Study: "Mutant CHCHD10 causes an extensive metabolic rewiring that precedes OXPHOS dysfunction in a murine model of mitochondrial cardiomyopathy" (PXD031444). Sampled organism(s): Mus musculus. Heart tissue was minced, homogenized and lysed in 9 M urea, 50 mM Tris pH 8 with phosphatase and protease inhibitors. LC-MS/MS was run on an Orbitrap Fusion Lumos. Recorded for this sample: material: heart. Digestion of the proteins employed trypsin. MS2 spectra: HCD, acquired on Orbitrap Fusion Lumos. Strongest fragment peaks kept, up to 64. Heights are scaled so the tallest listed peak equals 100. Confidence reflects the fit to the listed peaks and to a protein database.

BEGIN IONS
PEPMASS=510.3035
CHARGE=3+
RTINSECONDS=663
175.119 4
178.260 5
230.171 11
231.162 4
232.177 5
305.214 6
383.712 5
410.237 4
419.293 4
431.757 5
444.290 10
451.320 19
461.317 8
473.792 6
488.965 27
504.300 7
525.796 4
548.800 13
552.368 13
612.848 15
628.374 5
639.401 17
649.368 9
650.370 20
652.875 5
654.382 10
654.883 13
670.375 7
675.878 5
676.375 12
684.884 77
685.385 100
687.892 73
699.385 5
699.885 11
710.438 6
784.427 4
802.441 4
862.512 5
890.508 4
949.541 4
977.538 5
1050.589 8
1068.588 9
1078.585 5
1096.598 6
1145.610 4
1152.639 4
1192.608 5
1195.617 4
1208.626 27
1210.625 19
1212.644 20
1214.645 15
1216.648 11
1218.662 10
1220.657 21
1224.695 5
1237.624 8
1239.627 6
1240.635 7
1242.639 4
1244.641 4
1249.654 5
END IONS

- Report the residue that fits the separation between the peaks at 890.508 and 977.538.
  The residue mass of serine (S) is 87.032, which matches the gap of 87.030.

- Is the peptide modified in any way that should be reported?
  The answer is yes: a TMTpro tag on the N-terminus and a TMTpro tag on K9.

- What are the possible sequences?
  - [TMTpro]-RPSSSASTK[TMTpro]: 99%

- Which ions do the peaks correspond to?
  451.320  y(1)
552.368  y(2)
639.401  y(3)
710.438  y(4)
1068.588  y(8)
461.317  b(1)
231.162  b(1)^2
410.237  b(5)^2
890.508  b(6)
977.538  b(7)
1078.585  b(8)
525.796  y(8)-H2O^2
628.374  b(3)-NH3
802.441  b(5)-NH3
862.512  a(6)
949.541  a(7)
1050.589  a(8)
504.300  p-H2O^3
305.214  whole tag

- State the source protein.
  Sorbin and SH3 domain-containing protein 1 (Sorbs1, Q62417), residues 468 to 476.